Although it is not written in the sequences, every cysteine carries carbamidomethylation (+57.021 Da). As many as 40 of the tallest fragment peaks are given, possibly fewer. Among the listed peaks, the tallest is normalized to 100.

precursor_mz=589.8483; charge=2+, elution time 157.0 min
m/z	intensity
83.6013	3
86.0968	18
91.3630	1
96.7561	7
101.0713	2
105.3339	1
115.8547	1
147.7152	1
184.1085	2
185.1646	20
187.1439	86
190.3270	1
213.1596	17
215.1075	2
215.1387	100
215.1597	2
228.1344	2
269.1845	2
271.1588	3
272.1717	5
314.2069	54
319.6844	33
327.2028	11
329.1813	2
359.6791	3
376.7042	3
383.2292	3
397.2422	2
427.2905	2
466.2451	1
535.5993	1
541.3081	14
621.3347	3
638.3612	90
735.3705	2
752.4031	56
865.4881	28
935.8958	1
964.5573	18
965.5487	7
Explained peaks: 272.1717 is y2 +PR, 541.3081 is y5 +PTA, 271.1588 is y5^2+, 638.3612 is y6 +P, 319.6844 is y6^2+, 752.4031 is y7 +N, 376.7042 is y7^2+, 865.4881 is y8 +I, 964.5573 is y9 +V, 215.1387 is b2 +TI, 314.2069 is b3 +V, 427.2905 is b4 +I, 621.3347 is y6-17, 735.3705 is y7-17, 187.1439 is a2, 185.1646 is int. IV-28, 213.1596 is int. IV, 228.1344 is int. IN, 327.2028 is int. VIN, 86.0968 is immonium L/I
Suggested sequence: TIVINPPTAPR [99%]
Protein match: Uncharacterized protein (TRIADDRAFT_63461, B3RIV0) | Neutral mass: 1177.682 Da | Order not fixed by the main ion series: T1-I2, P7-A9, P10-R11

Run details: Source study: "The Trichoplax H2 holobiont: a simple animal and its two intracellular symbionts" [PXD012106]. The sample material stems from Trichoplax sp. H2. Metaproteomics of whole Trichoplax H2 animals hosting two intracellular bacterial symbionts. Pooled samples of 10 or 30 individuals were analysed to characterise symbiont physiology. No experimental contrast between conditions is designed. Sample details: material: whole animals. The proteins were cleaved with trypsin. The mass spectrometer used was Q Exactive, with HCD as the fragmentation method.